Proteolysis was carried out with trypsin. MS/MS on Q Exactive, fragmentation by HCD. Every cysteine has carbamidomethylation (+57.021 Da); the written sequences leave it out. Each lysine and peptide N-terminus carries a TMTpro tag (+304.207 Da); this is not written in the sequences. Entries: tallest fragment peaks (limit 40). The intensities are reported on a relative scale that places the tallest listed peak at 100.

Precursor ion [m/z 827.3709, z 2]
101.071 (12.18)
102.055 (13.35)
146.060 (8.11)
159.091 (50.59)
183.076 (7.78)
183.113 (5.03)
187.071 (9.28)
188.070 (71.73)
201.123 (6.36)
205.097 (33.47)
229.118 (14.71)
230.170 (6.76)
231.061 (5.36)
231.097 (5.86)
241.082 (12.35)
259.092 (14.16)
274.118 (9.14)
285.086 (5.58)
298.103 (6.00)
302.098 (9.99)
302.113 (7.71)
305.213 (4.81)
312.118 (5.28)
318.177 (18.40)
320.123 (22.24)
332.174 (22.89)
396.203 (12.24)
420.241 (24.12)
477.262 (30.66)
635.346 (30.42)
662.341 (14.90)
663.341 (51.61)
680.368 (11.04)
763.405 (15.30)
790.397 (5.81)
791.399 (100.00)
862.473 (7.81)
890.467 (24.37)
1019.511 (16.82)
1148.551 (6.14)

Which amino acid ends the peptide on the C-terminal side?
Tryptophan (W).

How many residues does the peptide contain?
11 residues in total.

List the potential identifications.
1. DGWQVEEADDW, firm

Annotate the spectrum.
  101.07 imm(Q)
  102.06 imm(E)
  159.09 imm(W)
  187.07 int(AD)
  201.12 int(VE-CO)
  205.10 y1
  229.12 int(VE)
  231.06 int(DD)
  231.10 int(EE-CO)
  241.08 int(EE-H2O)
  259.09 int(EE)
  302.10 int(ADD)
  302.11 y2-H2O
  305.21 cleaved tag
  320.12 y2
  420.24 b1
  477.26 b2
  635.35 a3
  663.34 b3
  763.41 a4
  791.40 b4
  862.47 a5
  890.47 b5
  1019.51 b6
  1148.55 b7

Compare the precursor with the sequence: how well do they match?
The expected m/z is 827.3712, making the error -0.4 ppm.

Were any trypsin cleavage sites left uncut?
Zero missed sites.

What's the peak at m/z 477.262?
That's b2 at m/z 477.262, in other words the first 2 residues (DG), charge 1+.

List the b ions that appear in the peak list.
b1, b2, b3, b4, b5, b6 and b7.